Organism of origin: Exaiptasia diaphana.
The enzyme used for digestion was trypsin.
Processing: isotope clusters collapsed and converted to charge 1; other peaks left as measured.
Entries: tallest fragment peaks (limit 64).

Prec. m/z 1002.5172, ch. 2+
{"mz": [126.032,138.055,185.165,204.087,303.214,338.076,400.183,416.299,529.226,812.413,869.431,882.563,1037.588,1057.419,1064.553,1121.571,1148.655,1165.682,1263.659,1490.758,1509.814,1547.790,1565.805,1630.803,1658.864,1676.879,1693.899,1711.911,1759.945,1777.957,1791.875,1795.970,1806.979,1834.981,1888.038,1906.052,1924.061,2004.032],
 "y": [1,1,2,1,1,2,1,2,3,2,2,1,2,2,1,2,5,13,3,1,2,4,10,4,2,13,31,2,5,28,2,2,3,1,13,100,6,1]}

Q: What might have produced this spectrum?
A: VLPSSQEPGELRQS(ph)LRK 98%

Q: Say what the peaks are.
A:
- a2, 185.165
- y2, 303.214
- PSSQ internal, 400.183
- y3, 416.299
- PSSQE internal, 529.226
- y7-H3PO4, 882.563
- y10-H3PO4, 1165.682
- y10, 1263.659
- b14-H3PO4, 1490.758
- y13-H3PO4, 1509.814
- y15-H3PO4, 1693.899
- b16-H3PO4, 1759.945
- y15, 1791.875
- y16-H3PO4, 1806.979
- parent, 2004.032

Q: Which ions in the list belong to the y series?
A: y2, y3, y10 and y15.